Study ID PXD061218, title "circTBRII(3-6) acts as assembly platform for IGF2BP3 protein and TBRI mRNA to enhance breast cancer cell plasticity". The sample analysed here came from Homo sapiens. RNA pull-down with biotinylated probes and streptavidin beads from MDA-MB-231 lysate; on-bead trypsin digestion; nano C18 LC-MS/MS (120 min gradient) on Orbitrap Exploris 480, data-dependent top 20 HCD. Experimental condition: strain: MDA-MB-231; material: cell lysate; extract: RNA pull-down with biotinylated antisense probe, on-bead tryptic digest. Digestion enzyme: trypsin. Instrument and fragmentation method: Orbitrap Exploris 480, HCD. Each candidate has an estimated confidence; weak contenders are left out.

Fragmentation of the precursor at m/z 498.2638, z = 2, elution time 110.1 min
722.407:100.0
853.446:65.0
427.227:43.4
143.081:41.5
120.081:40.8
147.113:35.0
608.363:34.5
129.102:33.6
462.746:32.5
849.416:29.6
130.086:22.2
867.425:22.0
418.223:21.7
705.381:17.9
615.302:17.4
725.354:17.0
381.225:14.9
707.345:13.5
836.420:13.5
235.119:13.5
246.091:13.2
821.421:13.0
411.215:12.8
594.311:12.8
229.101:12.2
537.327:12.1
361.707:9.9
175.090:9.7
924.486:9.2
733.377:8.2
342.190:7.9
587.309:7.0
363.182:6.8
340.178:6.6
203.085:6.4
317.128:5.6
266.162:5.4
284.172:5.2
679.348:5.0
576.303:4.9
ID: AAMNARPHK (prob. 99%)
Formula: C41H70N16O11S
Calculated mass: 994.5131 Da
Precursor error: -0.0 ppm
Matched intensity: 77%
Backbone bonds with an ion: 8 of 8
Termini: one end was not made by the enzyme
Fragment annotation:
m/z 129.102: y1-18
m/z 130.086: y1-17
m/z 143.081: b2
m/z 147.113: y1
m/z 175.090: int AM-28
m/z 203.085: int AM
m/z 235.119: int PH
m/z 246.091: int MN
m/z 266.162: y2-18
m/z 284.172: y2
m/z 317.128: int AMN
m/z 342.190: int NAR
m/z 361.707: y6^2
m/z 381.225: y3
m/z 427.227: y7^2
m/z 462.746: y8^2
m/z 537.327: y4
m/z 587.309: a6
m/z 608.363: y5
m/z 615.302: b6
m/z 705.381: y6-17
m/z 722.407: y6
m/z 821.421: a8
m/z 836.420: y7-17
m/z 849.416: b8
m/z 853.446: y7
m/z 924.486: y8